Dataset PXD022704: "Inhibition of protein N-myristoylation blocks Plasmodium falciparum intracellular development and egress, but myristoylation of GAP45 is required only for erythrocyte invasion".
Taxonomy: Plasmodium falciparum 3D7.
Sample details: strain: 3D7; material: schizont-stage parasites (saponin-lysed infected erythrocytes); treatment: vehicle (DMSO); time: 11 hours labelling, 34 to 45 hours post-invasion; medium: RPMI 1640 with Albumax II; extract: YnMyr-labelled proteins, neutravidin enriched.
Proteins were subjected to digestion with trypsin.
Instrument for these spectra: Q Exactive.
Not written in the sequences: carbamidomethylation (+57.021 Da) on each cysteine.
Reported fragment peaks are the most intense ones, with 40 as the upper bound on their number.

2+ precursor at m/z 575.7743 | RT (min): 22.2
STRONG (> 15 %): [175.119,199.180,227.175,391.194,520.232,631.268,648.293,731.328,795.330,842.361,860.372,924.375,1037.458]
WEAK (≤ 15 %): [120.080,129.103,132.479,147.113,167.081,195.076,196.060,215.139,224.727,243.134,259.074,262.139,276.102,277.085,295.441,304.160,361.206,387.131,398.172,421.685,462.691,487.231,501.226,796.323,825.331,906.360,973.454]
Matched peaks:
  175.119 y1
  199.180 a2
  215.139 internal LE-CO
  227.175 b2
  243.134 internal LE
  259.074 internal EM[Oxidation]-H2O
  276.102 internal M[Oxidation]Q
  277.085 internal EM[Oxidation]
  304.160 y2
  391.194 y3
  398.172 y6 2+
  462.691 y7 2+
  520.232 y4
  631.268 y5-NH3
  648.293 y5
  731.328 y6-CH4SO
  795.330 y6
  860.372 y7-CH4SO
  906.360 y7-H2O
  924.375 y7
  973.454 y8-CH4SO
  1037.458 y8
What it could be:
  LLEM[Oxidation]QESER, high, 99%
Molecular formula: C46H79N13O19S
Matched intensity: 86%
Bond coverage: 8 of 8
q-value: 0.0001
Source protein: Mature parasite-infected erythrocyte surface antigen (PF3D7_0500800, Q8I492)
Residues: 136-144
Measured neutral mass: 1149.534 Da
Order taken from the database: none